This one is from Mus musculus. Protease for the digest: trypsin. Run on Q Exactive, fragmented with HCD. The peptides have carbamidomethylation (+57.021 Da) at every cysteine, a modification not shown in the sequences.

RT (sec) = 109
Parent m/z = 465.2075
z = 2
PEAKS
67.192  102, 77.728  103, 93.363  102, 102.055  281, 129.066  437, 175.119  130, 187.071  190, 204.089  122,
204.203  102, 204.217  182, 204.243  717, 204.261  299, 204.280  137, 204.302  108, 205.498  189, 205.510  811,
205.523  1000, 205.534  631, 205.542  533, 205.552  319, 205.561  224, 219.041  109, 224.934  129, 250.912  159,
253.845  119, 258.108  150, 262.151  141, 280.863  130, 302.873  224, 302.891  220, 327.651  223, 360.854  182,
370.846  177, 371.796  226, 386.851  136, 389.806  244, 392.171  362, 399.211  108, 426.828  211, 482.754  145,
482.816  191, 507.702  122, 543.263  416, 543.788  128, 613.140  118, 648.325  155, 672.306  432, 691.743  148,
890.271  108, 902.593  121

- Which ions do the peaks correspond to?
  175.119  y1 +R
262.151  y2 +S
399.211  y3 +H
543.263  y5 +GS
672.306  y6 +E
129.066  b2 +AG
258.108  b3 +E
327.651  y6-H2O(2+)
392.171  y7-H2O(2+)
102.055  imm E

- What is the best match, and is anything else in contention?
  AGEEGSHSR (0.99)

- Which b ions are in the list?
  b2 and b3.

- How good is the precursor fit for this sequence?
  The calculated m/z is 465.2072, so the error is +0.6 ppm.

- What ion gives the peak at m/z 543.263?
  m/z 543.263 is assigned as y5, that is, the last 5 residues (GSHSR), charge 1+.